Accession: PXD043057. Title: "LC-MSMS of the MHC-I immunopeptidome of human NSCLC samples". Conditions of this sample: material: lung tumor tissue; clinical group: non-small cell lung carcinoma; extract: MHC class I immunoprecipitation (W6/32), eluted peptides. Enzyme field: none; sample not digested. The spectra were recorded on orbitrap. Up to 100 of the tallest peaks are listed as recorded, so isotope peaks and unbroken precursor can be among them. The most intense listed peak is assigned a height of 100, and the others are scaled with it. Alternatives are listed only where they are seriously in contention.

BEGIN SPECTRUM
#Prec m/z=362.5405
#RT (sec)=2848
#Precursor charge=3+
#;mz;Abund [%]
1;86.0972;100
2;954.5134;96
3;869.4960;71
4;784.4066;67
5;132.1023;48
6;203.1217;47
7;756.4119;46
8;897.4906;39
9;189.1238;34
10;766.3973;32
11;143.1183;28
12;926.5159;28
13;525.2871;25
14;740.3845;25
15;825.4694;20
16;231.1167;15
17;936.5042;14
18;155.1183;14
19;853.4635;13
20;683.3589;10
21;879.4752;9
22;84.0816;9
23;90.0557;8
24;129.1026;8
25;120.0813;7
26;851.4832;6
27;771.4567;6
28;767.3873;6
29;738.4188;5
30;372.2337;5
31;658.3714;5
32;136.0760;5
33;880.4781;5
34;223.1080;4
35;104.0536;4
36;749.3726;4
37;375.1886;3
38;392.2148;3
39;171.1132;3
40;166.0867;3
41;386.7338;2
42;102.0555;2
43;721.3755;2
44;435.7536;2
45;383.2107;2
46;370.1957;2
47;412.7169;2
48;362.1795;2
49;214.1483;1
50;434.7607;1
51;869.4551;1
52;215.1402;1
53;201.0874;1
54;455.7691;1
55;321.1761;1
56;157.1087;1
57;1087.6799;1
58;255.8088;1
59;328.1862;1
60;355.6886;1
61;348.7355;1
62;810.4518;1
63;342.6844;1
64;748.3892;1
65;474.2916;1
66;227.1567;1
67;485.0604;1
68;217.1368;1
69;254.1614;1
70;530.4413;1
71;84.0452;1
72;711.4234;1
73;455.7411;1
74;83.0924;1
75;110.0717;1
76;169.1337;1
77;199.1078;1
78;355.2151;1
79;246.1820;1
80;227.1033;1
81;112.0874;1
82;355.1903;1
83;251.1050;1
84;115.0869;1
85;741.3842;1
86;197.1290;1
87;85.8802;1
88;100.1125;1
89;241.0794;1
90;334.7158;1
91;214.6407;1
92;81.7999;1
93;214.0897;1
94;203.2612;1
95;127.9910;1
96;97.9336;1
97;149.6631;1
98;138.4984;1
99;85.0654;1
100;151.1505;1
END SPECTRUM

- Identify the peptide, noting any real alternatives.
  RPRDASTLGL, probability 0.99

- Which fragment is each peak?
  86.0972 is immonium L/I; 954.5134 is b(9); 869.4960 is a(8); 784.4066 is b(7); 132.1023 is y(1); 756.4119 is a(7); 897.4906 is b(8); 189.1238 is y(2); 766.3973 is b(7)-H2O; 926.5159 is a(9); 525.2871 is b(4); 936.5042 is b(9)-H2O; 683.3589 is b(6); 879.4752 is b(8)-H2O; 767.3873 is b(7)-NH3; 880.4781 is b(8)-H2O 13C; 171.1132 is y(2)-H2O; 215.1402 is int(TL); 254.1614 is b(2); 112.0874 is immonium R-NH3; 197.1290 is int(TL-H2O)

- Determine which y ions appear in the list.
  y1 and y2.

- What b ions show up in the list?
  b2, b4, b6, b7, b8 and b9.

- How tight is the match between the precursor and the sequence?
  Calculation gives m/z 362.5402, hence an error of +0.7 ppm.